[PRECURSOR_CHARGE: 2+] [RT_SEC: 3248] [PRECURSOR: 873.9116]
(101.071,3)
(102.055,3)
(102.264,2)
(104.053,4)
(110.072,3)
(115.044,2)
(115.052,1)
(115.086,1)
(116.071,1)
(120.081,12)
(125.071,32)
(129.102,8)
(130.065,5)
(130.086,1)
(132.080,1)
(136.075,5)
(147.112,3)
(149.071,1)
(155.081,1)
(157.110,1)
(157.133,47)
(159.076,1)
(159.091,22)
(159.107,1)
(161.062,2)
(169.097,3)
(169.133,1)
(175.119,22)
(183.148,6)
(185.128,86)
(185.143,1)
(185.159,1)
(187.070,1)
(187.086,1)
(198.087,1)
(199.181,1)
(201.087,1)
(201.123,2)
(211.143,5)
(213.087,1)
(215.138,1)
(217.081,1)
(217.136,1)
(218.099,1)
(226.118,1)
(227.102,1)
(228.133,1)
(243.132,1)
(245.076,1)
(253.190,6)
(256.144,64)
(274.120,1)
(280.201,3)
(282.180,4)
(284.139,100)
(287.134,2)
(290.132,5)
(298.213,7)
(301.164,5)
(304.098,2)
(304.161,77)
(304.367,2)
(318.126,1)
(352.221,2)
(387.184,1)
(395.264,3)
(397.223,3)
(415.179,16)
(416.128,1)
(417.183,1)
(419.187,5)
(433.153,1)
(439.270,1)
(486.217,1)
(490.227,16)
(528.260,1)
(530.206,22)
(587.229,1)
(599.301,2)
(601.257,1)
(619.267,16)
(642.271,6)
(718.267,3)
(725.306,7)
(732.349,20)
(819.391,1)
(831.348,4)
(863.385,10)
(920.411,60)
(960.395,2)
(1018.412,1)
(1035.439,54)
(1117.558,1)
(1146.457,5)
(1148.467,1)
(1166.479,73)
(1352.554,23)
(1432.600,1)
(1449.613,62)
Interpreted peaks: 175.119: y1 | 304.161: y2 | 419.187: y3 | 490.227: y4 | 619.267: y5 | 732.349: y6 | 863.385: y7 | 920.411: y8 | 1035.439: y9 | 1166.479: y10 | 1352.554: y11 | 1449.613: y12 | 725.306: y12(2+) | 185.128: b2 | 298.213: b3 | 395.264: b4 | 287.134: y2-NH3 | 601.257: y5-H2O | 1018.412: y9-NH3 | 1148.467: y10-H2O | 280.201: b3-H2O | 157.133: a2 | 159.076: int(AD-CO) | 183.148: int(LP-CO) | 187.070: int(AD) | 201.087: int(EA) | 211.143: int(LP) | 215.138: int(LE-CO) | 217.081: int(DE-CO) | 243.132: int(LE) | 245.076: int(DE) | 256.144: int(PW-CO) | 284.139: int(PW) | 290.132: int(WM-CO) | 304.098: int(MDG) | 318.126: int(WM) | 397.223: int(LPW) | 415.179: int(PWM) | 433.153: int(WMD) | 528.260: int(LPWM) | 530.206: int(PWMD) | 587.229: int(PWMDG) | 718.267: int(PWMDGM) | 102.055: immonium E | 104.053: immonium M | 159.091: immonium W
Candidates, best first: {"ALLPWMDGMLEADER": 0.99}
Molecular formula: C76H119N19O24S2
Matched intensity: 85%
Neutral mass: 1745.809 Da

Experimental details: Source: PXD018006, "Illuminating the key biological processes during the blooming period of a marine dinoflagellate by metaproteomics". Origin (species): Prorocentrum donghaiense. Proteins were cut into peptides with trypsin. Mass spectrometer: Q Exactive HF. Fragmentation method: HCD.